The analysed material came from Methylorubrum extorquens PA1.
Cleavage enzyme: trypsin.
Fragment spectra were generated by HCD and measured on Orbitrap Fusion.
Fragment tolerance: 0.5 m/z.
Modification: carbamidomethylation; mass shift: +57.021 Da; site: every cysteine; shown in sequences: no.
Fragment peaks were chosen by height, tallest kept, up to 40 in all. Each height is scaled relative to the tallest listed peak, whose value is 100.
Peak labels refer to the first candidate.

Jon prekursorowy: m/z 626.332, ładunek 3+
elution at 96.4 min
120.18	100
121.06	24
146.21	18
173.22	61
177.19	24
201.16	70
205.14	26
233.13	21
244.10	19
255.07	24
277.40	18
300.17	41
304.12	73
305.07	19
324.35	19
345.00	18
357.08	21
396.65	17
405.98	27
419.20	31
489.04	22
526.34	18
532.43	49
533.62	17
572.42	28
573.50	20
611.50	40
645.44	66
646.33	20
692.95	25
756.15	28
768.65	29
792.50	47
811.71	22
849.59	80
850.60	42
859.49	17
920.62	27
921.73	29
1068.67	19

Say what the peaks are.
120.18 imm. F
173.22 a(2)
201.16 b(2)
300.17 b(3)
304.12 y(2)
396.65 y(6)^2 or b(8)-H2O^2
405.98 b(8)^2
419.20 y(3)
532.43 y(4)
533.62 y(4) M+1
611.50 y(11)^2
645.44 y(5)
646.33 y(5) M+1
792.50 y(6)
849.59 y(7)
850.60 y(7) M+1
920.62 y(8)

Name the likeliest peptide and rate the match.
SLVIENPGFAGFLIDER (0.99)